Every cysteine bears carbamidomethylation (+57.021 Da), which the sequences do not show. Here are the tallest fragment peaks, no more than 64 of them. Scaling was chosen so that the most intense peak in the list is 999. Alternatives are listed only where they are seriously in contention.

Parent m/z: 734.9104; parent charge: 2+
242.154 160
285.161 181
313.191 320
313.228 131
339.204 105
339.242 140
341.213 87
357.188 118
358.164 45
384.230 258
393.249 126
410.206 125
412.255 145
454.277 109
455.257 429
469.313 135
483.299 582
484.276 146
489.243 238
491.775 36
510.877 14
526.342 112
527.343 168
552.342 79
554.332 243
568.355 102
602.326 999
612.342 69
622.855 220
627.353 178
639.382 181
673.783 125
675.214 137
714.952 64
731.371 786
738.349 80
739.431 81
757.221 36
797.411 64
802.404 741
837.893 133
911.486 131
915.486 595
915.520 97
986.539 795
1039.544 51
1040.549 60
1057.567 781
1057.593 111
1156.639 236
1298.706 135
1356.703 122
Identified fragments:
  242.154 b3
  313.191 b4
  357.188 y3-NH3
  358.164 internal ELD
  412.255 b5
  483.299 b6
  489.243 y4
  554.332 b7
  602.326 y5
  731.371 y6
  802.404 y7
  915.486 y8
  986.539 y9
  1039.544 y10-H2O
  1040.549 y10-NH3
  1057.567 y10
  1156.639 y11
  1298.706 y13
Best hit: AVAAVAALAELDQAR
Conf.: 0.99
Not ruled out: nothing close
Theoretical neutral mass: 1467.8045 Da | Mass error: +1.2 ppm | Bond coverage: 10 of 14 | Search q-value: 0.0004 | Protein: Pentacotripeptide-repeat region of PRORP domain-containing protein (CHLRE_09g412150v5, A0A2K3DFQ8) | Residues: 686-700 | Order not shown by the fragments: A1-V2, D12-R15

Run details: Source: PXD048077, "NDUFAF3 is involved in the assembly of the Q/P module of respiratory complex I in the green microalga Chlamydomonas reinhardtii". Organism(s): Chlamydomonas reinhardtii. Conditions of this sample: material: purified mitochondria; extract: immunoprecipitation eluate. Proteolytic enzyme: trypsin. For these measurements the instrument was Q Exactive.